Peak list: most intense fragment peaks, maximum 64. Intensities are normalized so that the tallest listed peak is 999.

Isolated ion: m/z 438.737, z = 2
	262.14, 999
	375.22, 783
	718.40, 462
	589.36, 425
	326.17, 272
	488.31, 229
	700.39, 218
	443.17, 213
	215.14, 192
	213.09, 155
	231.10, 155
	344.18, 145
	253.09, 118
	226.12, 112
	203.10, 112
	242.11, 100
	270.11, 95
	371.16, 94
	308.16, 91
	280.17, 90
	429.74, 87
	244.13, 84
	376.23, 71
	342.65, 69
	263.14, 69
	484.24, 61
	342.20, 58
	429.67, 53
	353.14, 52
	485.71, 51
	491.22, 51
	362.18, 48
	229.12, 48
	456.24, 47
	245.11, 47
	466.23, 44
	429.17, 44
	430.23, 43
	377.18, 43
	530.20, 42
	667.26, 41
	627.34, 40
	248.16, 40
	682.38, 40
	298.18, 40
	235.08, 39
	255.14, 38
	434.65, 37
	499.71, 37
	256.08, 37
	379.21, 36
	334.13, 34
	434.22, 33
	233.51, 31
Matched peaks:
| m/z | ion |
|---|---|
| 262.14 | y2 +DK |
| 375.22 | y3 +I |
| 488.31 | y4 +I |
| 589.36 | y5 +T |
| 718.40 | y6 +E |
| 244.13 | y2-H2O |
| 245.11 | y2-NH3 |
| 700.39 | y6-H2O |
| 270.11 | b3-H2O |
| 371.16 | b4-H2O |
| 484.24 | b5-H2O |
| 430.23 | parent-NH3++ |
| 215.14 | internal-TI |
| 229.12 | internal-ID |
| 231.10 | internal-TE |
| 326.17 | internal-ETI-H2O |
| 344.18 | internal-ETI |
First choice: GTETIIDK (confidence 0.99)
Matched intensity: 65% | Termini: one end was not made by the enzyme | Stretches of unproven order: G1-T2, D7-K8

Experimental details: Sample species: Rattus norvegicus. Cleavage enzyme: trypsin. Data acquired on Q Exactive HF-X.